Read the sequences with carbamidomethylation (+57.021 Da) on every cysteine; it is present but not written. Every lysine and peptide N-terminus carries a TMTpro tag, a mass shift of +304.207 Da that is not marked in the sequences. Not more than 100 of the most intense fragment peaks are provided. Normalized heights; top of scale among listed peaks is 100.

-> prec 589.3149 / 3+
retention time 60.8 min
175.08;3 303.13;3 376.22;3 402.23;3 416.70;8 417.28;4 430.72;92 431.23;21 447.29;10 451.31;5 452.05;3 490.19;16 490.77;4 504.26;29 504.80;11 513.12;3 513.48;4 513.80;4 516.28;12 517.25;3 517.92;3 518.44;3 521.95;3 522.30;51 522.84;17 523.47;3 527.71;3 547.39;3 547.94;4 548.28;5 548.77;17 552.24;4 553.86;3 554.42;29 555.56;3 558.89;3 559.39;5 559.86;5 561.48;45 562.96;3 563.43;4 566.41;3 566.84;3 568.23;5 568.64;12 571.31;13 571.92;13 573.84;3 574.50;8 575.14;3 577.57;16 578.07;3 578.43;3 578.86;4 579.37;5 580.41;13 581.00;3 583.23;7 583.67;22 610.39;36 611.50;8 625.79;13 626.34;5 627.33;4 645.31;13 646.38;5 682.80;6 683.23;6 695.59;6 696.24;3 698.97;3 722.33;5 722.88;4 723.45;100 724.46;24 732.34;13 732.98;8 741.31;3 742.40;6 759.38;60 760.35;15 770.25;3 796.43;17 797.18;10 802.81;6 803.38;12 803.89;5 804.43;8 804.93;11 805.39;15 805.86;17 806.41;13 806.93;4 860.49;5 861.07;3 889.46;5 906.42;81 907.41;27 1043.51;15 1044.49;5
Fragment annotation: 175.08 [y1] | 303.13 [y2] | 402.23 [y3] | 516.28 [y4] | 645.31 [y5] | 759.38 [y6] | 906.42 [y7] | 1043.51 [y8] | 522.30 [y8²⁺] | 578.86 [y9²⁺] | 376.22 [b1] | 447.29 [b2] | 610.39 [b3] | 723.45 [b4] | 860.49 [b5] | 430.72 [b5²⁺] | 504.26 [b6²⁺] | 561.48 [b7²⁺] | 625.79 [b8²⁺] | 732.34 [b10²⁺] | 796.43 [b11²⁺] | 583.67 [precursor-H2O³⁺] | 517.25 [y4 M+1] | 611.50 [b3 M+1] | 646.38 [y5 M+1] | 724.46 [b4 M+1] | 760.35 [y6 M+1] | 907.41 [y7 M+1] | 1044.49 [y8 M+1]
Likeliest peptide: AAYLHFNENVQR 0.99
Formula: C73[13C]7H121N21[15N]2O22
Mass error: -0.2 ppm
From protein: GH18 domain-containing protein (KY5_6635, A0A291QJM9)
Residues: 92-103
Species: Streptomyces formicae
Observed mass: 1764.923 Da
Order not fixed by the main ion series: none

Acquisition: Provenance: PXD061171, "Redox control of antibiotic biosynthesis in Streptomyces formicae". Biological source: Streptomyces formicae. Recorded for this sample: material: whole-cell biomass; medium: SFM agar; time: 5 days growth. enzyme=trypsin. Fragmentation: CID; instrument: Orbitrap Eclipse. MS2 resolution: low (0.5 m/z tolerance).